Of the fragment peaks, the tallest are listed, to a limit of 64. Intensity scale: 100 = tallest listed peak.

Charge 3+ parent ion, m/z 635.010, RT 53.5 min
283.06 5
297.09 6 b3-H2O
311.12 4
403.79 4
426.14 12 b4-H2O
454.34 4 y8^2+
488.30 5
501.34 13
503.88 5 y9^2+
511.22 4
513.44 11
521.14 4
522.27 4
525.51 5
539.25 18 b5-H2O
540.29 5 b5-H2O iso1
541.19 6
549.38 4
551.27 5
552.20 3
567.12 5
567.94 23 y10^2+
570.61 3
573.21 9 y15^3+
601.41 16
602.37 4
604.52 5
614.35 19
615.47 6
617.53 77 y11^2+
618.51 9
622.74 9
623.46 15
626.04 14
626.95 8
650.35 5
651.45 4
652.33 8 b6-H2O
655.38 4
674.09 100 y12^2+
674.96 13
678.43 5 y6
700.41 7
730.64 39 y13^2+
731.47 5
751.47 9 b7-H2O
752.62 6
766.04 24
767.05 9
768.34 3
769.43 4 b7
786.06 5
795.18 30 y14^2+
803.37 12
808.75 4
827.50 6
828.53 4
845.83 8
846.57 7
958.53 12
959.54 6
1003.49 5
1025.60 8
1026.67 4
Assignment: EGQELLVQVTKEPFGTK
Chance of being right: 99%
Bonds covered: 9 of 16 | Residues the ladder does not order: E1-G2, T10-K11, E12-K17

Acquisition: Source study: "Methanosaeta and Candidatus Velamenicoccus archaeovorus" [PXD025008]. Sample details: run type: fraction series; organism: Methanosaeta and Candidatus Velamenicoccus archaeovorus (enrichment culture); material: cells; medium: methanogenic medium with limonene as carbon source; extract: 10 000 S pellet (10kS cells); fraction: gel slice 02. Digest: trypsin. MS/MS on LTQ Orbitrap Velos, fragmentation by CID. Expect fragment mass errors of up to 0.5 m/z.